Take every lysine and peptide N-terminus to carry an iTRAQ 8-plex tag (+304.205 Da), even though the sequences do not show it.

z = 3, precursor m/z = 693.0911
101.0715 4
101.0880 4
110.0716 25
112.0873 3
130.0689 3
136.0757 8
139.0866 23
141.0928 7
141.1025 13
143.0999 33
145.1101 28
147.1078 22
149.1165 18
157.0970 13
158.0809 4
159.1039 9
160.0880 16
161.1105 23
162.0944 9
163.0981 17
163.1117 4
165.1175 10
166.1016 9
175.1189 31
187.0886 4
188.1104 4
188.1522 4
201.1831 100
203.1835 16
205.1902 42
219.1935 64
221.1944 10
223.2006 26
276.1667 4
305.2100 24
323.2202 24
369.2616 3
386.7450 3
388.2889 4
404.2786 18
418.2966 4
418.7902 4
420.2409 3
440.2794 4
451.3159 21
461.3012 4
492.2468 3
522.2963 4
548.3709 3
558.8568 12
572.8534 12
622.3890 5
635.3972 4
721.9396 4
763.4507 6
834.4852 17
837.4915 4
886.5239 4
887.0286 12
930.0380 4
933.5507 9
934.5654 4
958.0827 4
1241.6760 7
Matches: {"VKGGGHVAQIYAIR": "strong, 90%"}
PTMs: only the fixed ones
Precursor error: +4.7 ppm
Intensity explained: 24%
Backbone bonds with an ion: 8 of 13
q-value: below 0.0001
Protein: Small ribosomal subunit protein uS9 (A0A3Q1GLF7)
Position in protein: 72-85
Residues the ladder does not order: G3-H6, Y11-I13
Interpreted peaks:
mz,ion
101.0715,immonium Q
110.0716,immonium H
112.0873,immonium R-NH3
136.0757,immonium Y
175.1189,y(1)
305.2100,whole tag
404.2786,b(1)
418.7902,b(2)++
522.2963,y(4)
572.8534,b(6)++
622.3890,b(7)++
635.3972,y(5)
721.9396,b(9)++
763.4507,y(6)
834.4852,y(7)
837.4915,y(13)++
886.5239,b(12)-H2O++
887.0286,b(12)-NH3++
933.5507,y(8)
1241.6760,y(12)

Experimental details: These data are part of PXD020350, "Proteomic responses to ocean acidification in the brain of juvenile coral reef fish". Source species: Acanthochromis polyacanthus. Sample details: material: whole brain; time: juvenile, 5 weeks old; extract: protein, tryptic peptides, SCX fractionated; mixed channels: control and elevated CO2 (short-term, long-term, inter-generational) for sensitive and tolerant parental phenotypes. The protease used was trypsin. The peptides were measured on Q Exactive HF.